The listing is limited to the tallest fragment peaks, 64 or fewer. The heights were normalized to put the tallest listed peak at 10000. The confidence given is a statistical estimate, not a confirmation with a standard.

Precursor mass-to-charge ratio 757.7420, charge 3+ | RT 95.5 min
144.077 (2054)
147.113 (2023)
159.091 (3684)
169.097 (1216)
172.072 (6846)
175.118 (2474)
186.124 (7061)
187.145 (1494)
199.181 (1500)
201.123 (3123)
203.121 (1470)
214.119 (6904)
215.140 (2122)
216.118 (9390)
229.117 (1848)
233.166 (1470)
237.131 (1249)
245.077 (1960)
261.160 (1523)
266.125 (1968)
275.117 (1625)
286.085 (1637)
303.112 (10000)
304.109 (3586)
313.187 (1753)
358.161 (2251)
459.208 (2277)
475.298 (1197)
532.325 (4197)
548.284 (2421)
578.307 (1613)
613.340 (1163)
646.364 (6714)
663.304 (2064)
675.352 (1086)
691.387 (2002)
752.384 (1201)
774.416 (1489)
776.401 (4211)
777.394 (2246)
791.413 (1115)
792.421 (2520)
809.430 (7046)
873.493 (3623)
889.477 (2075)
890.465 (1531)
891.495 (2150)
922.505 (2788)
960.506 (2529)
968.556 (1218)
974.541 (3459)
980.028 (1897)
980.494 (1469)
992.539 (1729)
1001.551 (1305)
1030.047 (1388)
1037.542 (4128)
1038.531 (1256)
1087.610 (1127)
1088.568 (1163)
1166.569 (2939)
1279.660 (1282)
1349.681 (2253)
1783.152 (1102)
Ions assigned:
y1: 147.11
y4: 475.30
y5: 532.33
y6: 646.36
y7: 809.43
y8: 922.51
y9: 1037.54
y10: 1166.57
y11: 1279.66
y17++: 980.03
b2: 214.12
b3: 313.19
b5: 578.31
b6: 691.39
b7: 792.42
b8: 891.50
b9: 992.54
b12: 1349.68
b12++: 675.35
y7-H2O: 791.41
b7-H2O: 774.42
b8-H2O: 873.49
b9-H2O: 974.54
b10-H2O: 1087.61
b16-NH3++: 890.47
a2: 186.12
int. LT-CO: 187.15
int. TV: 201.12
int. LT: 215.14
int. DL: 229.12
int. ED: 245.08
int. HQ: 266.13
int. LED: 358.16
int. TLED: 459.21
Proposed sequence: NVVHQLTVTLEDLYNGATRK
Probability: 99%
Alternative assignments: none
Mods: none
Intensity explained: 55%
Bond coverage: 15 of 19
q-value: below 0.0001
Precursor neutral mass: 2270.204 Da
Residues the ladder does not order: N1-V2, H4-Q5, A17-R19
Probably mixed in: NGMVEDWDSFQAILDHTYK, 3+, precursor 757.01. Ions: b2 172.07, b3 303.11, y4 548.28, y5 663.30, y7 889.48, y9 1088.57

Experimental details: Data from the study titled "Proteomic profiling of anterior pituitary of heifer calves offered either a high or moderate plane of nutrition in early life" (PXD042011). Sample species: Bos taurus. Sample details: material: anterior pituitary; time: 21 weeks of age. The digesting enzyme was trypsin. Fragmentation by HCD; spectra measured on Q Exactive HF.